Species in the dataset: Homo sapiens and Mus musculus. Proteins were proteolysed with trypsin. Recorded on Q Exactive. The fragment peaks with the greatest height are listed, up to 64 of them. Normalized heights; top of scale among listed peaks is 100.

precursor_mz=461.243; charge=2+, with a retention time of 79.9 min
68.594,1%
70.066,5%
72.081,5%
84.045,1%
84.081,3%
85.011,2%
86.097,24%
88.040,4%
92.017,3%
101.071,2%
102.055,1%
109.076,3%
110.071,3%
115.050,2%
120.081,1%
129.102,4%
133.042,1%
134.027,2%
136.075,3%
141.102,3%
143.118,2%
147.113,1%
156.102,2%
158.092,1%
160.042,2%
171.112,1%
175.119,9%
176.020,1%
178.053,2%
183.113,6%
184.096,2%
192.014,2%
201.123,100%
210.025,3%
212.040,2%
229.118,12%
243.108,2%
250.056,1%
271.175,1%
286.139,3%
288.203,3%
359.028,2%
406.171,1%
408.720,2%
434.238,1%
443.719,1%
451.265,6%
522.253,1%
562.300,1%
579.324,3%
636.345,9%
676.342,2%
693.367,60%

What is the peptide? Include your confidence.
{"DLGGQYLR": 0.99}

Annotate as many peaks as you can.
{"a2": 201.123, "y6": 693.367, "Imm-L/I": 86.097, "b2": 229.118, "y1": 175.119, "y5": 636.345, "y3": 451.265, "a1": 88.040, "Imm-Y": 136.075, "y2": 288.203, "y4": 579.324, "b3": 286.139, "internal GGQ": 243.108, "Imm-Q": 101.071, "internal GG": 115.050, "y6-NH3": 676.342, "internal LG-CO": 143.118, "y3-NH3": 434.238, "y2-NH3": 271.175, "internal GGQY": 406.171, "Imm-Q-NH3": 84.045, "y4-NH3": 562.300, "internal LG": 171.112, "y1-NH3": 158.092}

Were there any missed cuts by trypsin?
None.